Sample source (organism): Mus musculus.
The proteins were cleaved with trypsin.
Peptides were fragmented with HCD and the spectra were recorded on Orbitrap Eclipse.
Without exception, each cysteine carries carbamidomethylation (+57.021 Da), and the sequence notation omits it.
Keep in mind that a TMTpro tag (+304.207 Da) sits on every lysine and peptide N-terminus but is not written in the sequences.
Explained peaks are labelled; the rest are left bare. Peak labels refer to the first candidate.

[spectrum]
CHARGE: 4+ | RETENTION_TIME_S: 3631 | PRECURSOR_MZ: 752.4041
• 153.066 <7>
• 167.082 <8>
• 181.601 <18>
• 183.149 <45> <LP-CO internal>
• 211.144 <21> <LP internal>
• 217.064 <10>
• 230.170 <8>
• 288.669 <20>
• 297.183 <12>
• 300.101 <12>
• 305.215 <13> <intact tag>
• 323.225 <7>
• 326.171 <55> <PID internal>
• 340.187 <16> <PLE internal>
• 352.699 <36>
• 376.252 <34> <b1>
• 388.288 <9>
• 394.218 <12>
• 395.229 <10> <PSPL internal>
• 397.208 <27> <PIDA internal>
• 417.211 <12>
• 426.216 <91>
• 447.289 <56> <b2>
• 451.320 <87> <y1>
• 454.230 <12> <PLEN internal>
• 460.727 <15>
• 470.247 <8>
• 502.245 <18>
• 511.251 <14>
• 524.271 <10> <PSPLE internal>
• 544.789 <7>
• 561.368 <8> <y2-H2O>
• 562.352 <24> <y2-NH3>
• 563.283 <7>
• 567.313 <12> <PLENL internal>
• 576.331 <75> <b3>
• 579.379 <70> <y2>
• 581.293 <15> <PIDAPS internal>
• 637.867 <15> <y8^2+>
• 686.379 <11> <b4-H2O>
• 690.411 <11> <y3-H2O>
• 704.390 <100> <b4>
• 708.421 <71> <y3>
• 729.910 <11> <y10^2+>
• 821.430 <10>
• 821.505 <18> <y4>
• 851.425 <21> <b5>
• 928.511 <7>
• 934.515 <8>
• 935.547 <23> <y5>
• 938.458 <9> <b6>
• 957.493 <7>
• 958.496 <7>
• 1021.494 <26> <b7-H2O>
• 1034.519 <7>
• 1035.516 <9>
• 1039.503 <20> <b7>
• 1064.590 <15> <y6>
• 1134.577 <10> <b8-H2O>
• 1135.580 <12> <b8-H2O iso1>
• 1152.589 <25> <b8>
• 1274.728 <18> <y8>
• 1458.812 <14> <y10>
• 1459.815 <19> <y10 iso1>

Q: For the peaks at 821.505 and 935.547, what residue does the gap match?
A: The gap is 114.042, which matches asparagine (N), residue mass 114.043.

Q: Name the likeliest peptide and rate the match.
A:
1. AAEQM(+15.99)STLPIDAPSPLENLEQK (99%)

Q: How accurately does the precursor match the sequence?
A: The deviation from the calculated m/z of 752.4042 is -0.1 ppm.